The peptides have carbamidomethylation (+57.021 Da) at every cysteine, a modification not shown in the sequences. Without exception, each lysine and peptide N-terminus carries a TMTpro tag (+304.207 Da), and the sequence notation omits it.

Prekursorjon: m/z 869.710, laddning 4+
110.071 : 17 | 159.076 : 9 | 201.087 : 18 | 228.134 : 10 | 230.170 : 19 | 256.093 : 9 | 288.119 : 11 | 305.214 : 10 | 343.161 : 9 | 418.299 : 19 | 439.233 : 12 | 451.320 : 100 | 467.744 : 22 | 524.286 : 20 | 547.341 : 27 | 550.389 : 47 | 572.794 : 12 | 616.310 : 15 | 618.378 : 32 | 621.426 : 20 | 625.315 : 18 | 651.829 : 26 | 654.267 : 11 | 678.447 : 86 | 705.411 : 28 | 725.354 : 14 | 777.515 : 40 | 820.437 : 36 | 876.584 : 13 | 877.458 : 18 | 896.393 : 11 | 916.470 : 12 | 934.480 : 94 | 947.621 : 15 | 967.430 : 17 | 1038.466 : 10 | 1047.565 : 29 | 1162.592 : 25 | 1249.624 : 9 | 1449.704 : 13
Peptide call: LEASDGGLDSAELAAELGMEHQAVVGAVK
Confidence in the match: almost certain
Modified residues: only the fixed ones
Elemental formula: C137[13C]14H249N35[15N]4O51S
Monoisotopic mass: 3474.8161 Da
Bond coverage: 18 of 28
Taxon: Homo sapiens
Neutral mass: 3474.811 Da
Residues the ladder does not order: A11-E12, L13-Q22
Explained peaks:
110.071 : 17 <immonium H> | 159.076 : 9 <internal-AS> | 201.087 : 18 <internal-EA> | 228.134 : 10 <internal-GGL> | 230.170 : 19 <?> | 256.093 : 9 <?> | 288.119 : 11 <internal-EAS> | 305.214 : 10 <whole tag> | 343.161 : 9 <internal-DGGL> | 418.299 : 19 <b1> | 439.233 : 12 <?> | 451.320 : 100 <y1> | 467.744 : 22 <?> | 524.286 : 20 <?> | 547.341 : 27 <b2> | 550.389 : 47 <y2> | 572.794 : 12 <?> | 616.310 : 15 <?> | 618.378 : 32 <b3> | 621.426 : 20 <y3> | 625.315 : 18 <?> | 651.829 : 26 <?> | 654.267 : 11 <?> | 678.447 : 86 <y4> | 705.411 : 28 <b4> | 725.354 : 14 <?> | 777.515 : 40 <y5> | 820.437 : 36 <b5> | 876.584 : 13 <y6> | 877.458 : 18 <b6> | 896.393 : 11 <?> | 916.470 : 12 <b7-H2O> | 934.480 : 94 <b7> | 947.621 : 15 <y7> | 967.430 : 17 <?> | 1038.466 : 10 <?> | 1047.565 : 29 <b8> | 1162.592 : 25 <b9> | 1249.624 : 9 <b10> | 1449.704 : 13 <b12>

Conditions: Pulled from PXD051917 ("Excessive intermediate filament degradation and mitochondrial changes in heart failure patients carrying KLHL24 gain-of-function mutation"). The sample was prepared from Homo sapiens. Proteolysis: trypsin. The spectra come from Orbitrap Exploris 480, and fragmentation was by HCD.